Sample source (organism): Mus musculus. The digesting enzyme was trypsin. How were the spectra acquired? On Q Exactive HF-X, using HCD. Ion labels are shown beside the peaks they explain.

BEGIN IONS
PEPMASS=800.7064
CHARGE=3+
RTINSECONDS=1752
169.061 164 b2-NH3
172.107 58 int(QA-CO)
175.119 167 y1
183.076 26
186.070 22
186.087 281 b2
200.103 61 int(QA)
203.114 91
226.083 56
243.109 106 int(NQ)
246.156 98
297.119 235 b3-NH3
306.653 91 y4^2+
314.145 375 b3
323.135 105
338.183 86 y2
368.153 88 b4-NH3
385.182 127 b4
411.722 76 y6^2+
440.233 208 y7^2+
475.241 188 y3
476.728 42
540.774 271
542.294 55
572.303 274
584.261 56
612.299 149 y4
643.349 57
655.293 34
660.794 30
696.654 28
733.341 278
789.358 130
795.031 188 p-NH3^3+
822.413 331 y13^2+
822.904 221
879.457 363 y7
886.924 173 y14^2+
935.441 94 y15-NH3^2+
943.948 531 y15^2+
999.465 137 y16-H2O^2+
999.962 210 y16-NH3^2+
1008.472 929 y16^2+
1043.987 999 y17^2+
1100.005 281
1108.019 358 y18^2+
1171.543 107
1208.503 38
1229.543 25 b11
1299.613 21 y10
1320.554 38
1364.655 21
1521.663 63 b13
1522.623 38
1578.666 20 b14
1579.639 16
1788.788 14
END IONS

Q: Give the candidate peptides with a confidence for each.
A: ANQAENESTRQYEGPLHHYR [99%]

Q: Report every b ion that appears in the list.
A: b2, b3, b4, b11, b13 and b14.

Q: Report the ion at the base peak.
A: The signal at m/z 1043.987 is annotated y17^2+: the last 17 residues (AENESTRQYEGPLHHYR), charge 2+.